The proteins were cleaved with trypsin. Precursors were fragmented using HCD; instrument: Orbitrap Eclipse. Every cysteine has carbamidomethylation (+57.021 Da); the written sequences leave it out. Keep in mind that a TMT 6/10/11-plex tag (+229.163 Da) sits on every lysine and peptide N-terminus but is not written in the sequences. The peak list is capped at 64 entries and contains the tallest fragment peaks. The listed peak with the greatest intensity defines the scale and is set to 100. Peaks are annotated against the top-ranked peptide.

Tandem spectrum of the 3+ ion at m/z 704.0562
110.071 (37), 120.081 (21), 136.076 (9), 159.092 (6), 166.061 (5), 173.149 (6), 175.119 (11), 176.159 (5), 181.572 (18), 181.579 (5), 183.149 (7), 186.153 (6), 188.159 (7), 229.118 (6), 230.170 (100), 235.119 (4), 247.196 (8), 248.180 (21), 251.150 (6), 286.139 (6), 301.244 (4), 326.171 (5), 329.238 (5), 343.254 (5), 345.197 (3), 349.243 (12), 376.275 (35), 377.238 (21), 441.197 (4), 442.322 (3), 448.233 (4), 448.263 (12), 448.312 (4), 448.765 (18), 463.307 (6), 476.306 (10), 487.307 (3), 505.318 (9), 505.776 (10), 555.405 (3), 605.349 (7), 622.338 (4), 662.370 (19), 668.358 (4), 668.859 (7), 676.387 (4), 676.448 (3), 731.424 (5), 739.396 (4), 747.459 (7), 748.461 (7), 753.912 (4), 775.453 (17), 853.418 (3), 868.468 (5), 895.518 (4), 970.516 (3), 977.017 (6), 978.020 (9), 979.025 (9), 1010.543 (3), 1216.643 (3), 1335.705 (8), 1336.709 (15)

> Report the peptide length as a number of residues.
Length: 14 residues.

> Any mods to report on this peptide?
Yep: deamidation on N8.

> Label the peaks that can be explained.
120.08,imm. F
230.17,tag ion
286.14,internal-VEG
326.17,internal-PIN[+0.9840]
349.24,a1+
376.28,y1+
377.24,b1+
441.20,internal-PIN[+0.9840]D
448.26,y5++
448.31,a2+
476.31,b2+
487.31,y2-H2O+
505.32,y2+
505.78,y6++
605.35,b3+
662.37,b4+
668.36,y9++
731.42,y4-NH3+
747.46,a5+
775.45,b5+
895.52,y5+
1010.54,y6+
1335.71,y9+

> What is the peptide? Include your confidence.
#1 FVEGLPIN[+0.9840]DFSREK [highly likely]

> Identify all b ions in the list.
b1, b2, b3, b4 and b5.

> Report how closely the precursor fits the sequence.
The m/z calculates to 704.0577, so the error is -2.1 ppm.